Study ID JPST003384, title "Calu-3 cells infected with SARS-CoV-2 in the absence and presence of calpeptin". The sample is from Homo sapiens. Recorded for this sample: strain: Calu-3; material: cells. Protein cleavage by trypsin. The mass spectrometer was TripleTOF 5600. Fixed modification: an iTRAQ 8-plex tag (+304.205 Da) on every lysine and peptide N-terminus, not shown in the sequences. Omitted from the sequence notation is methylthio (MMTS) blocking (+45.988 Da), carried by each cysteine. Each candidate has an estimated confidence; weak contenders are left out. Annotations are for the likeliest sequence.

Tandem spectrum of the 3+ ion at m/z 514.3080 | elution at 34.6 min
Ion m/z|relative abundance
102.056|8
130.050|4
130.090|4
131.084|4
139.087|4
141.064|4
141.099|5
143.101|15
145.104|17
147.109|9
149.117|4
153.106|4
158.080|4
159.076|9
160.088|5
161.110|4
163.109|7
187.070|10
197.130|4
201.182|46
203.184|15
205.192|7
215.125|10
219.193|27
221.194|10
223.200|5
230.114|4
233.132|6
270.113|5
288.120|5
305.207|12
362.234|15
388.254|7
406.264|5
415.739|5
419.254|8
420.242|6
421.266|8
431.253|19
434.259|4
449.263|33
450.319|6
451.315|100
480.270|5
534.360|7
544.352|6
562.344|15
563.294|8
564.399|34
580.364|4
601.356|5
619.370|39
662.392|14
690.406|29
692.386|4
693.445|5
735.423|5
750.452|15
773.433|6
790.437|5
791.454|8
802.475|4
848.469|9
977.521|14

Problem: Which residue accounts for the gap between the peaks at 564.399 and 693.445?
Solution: A residue mass of 129.043, that of glutamate (E), matches the observed gap of 129.046.

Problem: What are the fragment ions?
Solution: 451.315 (y_1) | 564.399 (y_2) | 693.445 (y_3) | 750.452 (y_4) | 362.234 (b_1) | 449.263 (b_2) | 562.344 (b_3) | 619.370 (b_4) | 690.406 (b_5) | 791.454 (b_6) | 848.469 (b_7) | 977.521 (b_8) | 431.253 (b_2-H2O) | 601.356 (b_4-H2O) | 773.433 (b_6-H2O) | 421.266 (a_2) | 534.360 (a_3) | 141.064 (internal TG-H2O) | 159.076 (internal TG) | 187.070 (internal GE) | 230.114 (internal GAT) | 288.120 (internal TGE) | 102.056 (Imm-E)

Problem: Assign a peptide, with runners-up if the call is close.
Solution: GSLGATGEIK
Reliability: firm

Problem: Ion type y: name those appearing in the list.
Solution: y1, y2, y3 and y4.

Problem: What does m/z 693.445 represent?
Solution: Peak m/z 693.445 -> y_3: the last 3 residues (EIK), charge 1+.

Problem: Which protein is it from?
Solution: Neuroblast differentiation-associated protein AHNAK (AHNAK, Q09666), residues 5463 to 5472.

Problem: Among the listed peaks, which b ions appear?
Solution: b1, b2, b3, b4, b5, b6, b7 and b8.